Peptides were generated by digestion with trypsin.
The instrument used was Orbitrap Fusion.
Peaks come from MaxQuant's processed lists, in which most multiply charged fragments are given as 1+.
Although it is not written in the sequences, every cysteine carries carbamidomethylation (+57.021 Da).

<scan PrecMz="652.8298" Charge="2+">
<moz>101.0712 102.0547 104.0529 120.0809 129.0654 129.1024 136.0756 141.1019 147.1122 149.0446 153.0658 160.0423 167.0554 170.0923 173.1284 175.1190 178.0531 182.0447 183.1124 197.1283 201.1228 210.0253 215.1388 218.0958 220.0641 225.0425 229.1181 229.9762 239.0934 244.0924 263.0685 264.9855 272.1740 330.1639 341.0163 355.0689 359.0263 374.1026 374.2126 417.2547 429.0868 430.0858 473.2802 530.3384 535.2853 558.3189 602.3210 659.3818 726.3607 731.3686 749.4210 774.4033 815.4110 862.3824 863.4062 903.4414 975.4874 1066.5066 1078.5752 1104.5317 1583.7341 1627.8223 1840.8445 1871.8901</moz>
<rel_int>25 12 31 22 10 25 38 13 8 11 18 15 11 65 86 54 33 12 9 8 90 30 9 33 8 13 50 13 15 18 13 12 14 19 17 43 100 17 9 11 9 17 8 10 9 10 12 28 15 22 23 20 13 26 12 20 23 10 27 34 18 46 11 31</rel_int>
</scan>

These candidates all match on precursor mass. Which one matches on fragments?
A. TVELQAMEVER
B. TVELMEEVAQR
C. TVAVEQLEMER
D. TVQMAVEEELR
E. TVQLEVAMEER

TVELMEEVAQR, choice B. Matched ions (b and y): 5 for A, 9 for B, 3 for C, 4 for D and 4 for E.

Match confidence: 0.99
What each peak is: 175.1190 y1, 374.2126 y3, 473.2802 y4, 602.3210 y5, 731.3686 y6, 975.4874 y8, 1104.5317 y9, 201.1228 b2, 330.1639 b3, 183.1124 b2-H2O, 173.1284 a2, 101.0712 Q immonium, 102.0547 E immonium, 104.0529 M immonium